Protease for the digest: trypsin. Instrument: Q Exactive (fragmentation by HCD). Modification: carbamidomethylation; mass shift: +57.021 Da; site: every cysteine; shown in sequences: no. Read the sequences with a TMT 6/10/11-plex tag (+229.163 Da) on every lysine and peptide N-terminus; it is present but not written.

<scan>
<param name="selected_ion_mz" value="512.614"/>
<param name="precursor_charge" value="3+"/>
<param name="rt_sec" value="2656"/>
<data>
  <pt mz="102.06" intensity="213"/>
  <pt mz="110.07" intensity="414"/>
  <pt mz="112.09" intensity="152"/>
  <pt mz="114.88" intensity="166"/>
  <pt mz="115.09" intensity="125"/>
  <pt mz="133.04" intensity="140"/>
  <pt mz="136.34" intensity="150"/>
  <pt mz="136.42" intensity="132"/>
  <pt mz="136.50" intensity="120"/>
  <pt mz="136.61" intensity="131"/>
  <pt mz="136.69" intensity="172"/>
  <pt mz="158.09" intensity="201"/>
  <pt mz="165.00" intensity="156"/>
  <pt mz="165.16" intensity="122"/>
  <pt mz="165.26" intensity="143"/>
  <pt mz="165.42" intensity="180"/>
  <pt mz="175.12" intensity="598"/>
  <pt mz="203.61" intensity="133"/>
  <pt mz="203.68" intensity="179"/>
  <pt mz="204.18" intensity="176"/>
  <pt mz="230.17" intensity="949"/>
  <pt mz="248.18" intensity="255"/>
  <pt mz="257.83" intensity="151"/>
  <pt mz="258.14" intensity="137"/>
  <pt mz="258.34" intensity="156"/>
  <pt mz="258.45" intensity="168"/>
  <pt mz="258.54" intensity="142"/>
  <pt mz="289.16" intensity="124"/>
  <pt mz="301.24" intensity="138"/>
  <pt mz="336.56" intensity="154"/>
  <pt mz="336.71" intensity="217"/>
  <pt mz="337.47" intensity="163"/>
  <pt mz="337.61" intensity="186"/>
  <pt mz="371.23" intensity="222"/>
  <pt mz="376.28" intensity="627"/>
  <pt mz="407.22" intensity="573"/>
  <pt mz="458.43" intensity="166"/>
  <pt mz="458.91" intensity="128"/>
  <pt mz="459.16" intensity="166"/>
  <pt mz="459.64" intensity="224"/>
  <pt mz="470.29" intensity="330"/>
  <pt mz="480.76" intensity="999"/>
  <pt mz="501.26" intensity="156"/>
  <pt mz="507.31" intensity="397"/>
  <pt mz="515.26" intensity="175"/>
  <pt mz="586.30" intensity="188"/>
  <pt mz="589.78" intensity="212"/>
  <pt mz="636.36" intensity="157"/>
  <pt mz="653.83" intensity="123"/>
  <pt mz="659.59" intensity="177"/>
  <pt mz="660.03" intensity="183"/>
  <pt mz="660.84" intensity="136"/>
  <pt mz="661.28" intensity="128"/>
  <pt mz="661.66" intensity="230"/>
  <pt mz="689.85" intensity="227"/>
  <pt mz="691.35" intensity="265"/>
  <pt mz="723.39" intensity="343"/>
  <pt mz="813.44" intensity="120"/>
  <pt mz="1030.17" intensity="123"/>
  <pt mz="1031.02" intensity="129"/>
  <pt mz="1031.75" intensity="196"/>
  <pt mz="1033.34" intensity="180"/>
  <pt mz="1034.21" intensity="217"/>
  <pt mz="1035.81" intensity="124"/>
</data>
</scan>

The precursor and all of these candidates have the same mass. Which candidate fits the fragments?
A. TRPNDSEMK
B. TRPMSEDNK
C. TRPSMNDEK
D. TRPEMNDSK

The answer is A, TRPNDSEMK. b and y ions with a match: 7 for A, 1 for B, 1 for C and 1 for D.

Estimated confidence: 95%
Assigned peaks: y1 = 376.28; y2 = 507.31; y3 = 636.36; y4 = 723.39; b5 = 813.44; b5²⁺ = 407.22; b7²⁺ = 515.26; b2-NH3 = 470.29; imm(E) = 102.06; imm(R-NH3) = 112.09; intact tag = 230.17